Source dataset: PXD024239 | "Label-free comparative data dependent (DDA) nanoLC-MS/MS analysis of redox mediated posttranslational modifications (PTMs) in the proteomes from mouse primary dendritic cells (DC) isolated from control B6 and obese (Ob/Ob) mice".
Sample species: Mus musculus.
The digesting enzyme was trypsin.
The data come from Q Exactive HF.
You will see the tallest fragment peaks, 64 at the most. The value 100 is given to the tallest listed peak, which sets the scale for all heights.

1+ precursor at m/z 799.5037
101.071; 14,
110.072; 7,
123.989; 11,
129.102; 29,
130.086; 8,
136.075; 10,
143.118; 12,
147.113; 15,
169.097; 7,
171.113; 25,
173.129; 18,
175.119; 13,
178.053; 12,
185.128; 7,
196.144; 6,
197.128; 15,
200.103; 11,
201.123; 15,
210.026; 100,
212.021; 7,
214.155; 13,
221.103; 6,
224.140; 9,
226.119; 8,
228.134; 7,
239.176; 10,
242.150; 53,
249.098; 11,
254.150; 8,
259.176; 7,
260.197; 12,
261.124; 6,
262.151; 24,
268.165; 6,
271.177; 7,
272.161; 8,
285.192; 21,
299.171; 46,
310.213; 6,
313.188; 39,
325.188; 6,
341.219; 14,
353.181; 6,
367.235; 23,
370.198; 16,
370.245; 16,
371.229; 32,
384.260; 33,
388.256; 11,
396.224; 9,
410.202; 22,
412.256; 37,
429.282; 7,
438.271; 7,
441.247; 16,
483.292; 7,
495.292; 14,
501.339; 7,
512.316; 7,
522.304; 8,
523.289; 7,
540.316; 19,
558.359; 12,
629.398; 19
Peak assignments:
147.11  y1 +K
260.20  y2 +I
388.26  y3 +Q
501.34  y4 +L
558.36  y5 +G
629.40  y6 +A
171.11  b2 +VA
242.15  b3 +A
299.17  b4 +G
412.26  b5 +L
540.32  b6 +Q
129.10  y1-H2O
370.25  y3-H2O
522.30  b6-H2O
523.29  b6-NH3
143.12  a2
214.16  a3
271.18  a4
384.26  a5
512.32  a6
200.10  int AAG
313.19  int AAGL
101.07  immonium Q
Putative IDs:
1. VAAGLQIK - 0.99
Modified residues: none
Molecular formula: C36H66N10O10
Precursor mass error: +0.1 ppm
Explained intensity: 45%
Bonds covered: 6 of 7
Protein: Importin subunit beta-1 (Kpnb1, P70168)
Precursor neutral mass: 798.496 Da